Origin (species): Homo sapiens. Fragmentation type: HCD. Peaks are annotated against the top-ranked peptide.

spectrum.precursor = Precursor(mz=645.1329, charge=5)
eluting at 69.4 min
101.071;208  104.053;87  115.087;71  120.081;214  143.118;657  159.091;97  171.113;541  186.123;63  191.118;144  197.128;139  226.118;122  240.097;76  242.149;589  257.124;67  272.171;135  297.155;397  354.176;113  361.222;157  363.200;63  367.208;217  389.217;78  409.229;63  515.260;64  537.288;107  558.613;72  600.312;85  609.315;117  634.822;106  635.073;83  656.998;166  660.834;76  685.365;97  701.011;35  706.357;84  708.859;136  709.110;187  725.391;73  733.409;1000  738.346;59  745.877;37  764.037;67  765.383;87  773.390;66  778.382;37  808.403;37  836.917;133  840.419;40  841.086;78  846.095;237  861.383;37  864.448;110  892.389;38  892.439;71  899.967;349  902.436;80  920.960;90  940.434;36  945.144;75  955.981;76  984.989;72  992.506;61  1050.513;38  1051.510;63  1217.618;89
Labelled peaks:
- 272.171: y2 +PR
- 409.229: y3 +H
- 537.288: y4 +Q
- 733.409: y6 +PV
- 367.208: y6^2
- 864.448: y7 +M
- 992.506: y8 +Q
- 1217.618: y10 +PQ
- 609.315: y10^2
- 899.967: y15^2
- 600.312: y15^3
- 846.095: y21^3
- 171.113: b2 +GL
- 242.149: b3 +A
- 389.217: b4 +F
- 685.365: b7 +PAQ
- 143.118: a2
- 361.222: a4
- 197.128: int PV
- 226.118: int QP
- 257.124: int QQ
- 297.155: int PAQ
- 354.176: int QPQ
- 738.346: int PQQQQQ
- 101.071: immonium Q
- 104.053: immonium M
- 120.081: immonium F
Sequence: GLAFPAQPQQQQQPPHHLPQQMPVQHPR as its M+1 isotope 0.85
Modifications: none; Formula: C143H218N46O38S; Monoisotopic mass: 3219.6261 Da; Bond coverage: 12 of 27; Protein: Transcription factor Jun (JUN, P05412); Organism: Homo sapiens; Measured neutral mass: 3220.628 Da (M+1 peak); Residues whose order the peaks leave open: G1-L2, P5-Q7, P8-Q13, P14-L18, P19-Q20, P23-V24, P27-R28